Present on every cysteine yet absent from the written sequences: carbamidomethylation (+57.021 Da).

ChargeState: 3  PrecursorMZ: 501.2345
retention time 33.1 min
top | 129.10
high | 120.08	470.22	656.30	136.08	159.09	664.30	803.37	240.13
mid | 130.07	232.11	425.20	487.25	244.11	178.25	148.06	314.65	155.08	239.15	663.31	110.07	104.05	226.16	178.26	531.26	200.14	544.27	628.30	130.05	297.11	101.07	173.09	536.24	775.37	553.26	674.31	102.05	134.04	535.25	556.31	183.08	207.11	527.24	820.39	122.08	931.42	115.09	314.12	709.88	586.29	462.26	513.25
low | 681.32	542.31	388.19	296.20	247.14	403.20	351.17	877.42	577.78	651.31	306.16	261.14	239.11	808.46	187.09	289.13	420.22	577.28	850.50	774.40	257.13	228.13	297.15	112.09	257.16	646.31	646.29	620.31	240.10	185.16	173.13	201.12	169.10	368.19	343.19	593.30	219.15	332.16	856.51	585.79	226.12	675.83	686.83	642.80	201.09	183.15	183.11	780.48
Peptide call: EAMRWFQQKYD
Confidence in the match: 0.99
Formula: C68H96N18O19S
Intensity explained: 44%
Protein match: Large ribosomal subunit protein uL5 (RPL11, P62913)
Species: Homo sapiens
Peptide ends: one end was not made by the enzyme
Order taken from the database: R4-W5
What each peak is:
  134.04 y1
  297.11 y2
  425.20 y3
  553.26 y4
  681.32 y5
  585.79 y8 2+
  651.31 y9 2+
  686.83 y10 2+
  201.09 b2
  674.31 b5
  535.25 y4-H2O
  536.24 y4-NH3
  663.31 y5-H2O
  664.30 y5-NH3
  332.16 y5-H2O 2+
  577.28 y8-NH3 2+
  642.80 y9-NH3 2+
  183.08 b2-H2O
  314.12 b3-H2O
  470.22 b4-H2O
  656.30 b5-H2O
  803.37 b6-H2O
  931.42 b7-H2O
  675.83 b10-H2O 2+
  102.05 a1
  173.09 a2
  646.31 a5
  257.13 internal QQ
  257.16 internal QK
  343.19 internal RW
  420.22 internal QKY
  101.07 immonium Q
  104.05 immonium M
  112.09 immonium R-NH3
  120.08 immonium F
  136.08 immonium Y
  159.09 immonium W
  577.78 y8-NH3 2+ isotope

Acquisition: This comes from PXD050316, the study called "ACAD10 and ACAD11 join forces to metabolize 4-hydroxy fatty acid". Sample: Homo sapiens. Conditions of this sample: material: cell lysate affinity pull-down; extract: anti-HA pull-down. The digest was prepared with Glu-C. Fragmentation by HCD; spectra measured on Orbitrap Fusion Lumos.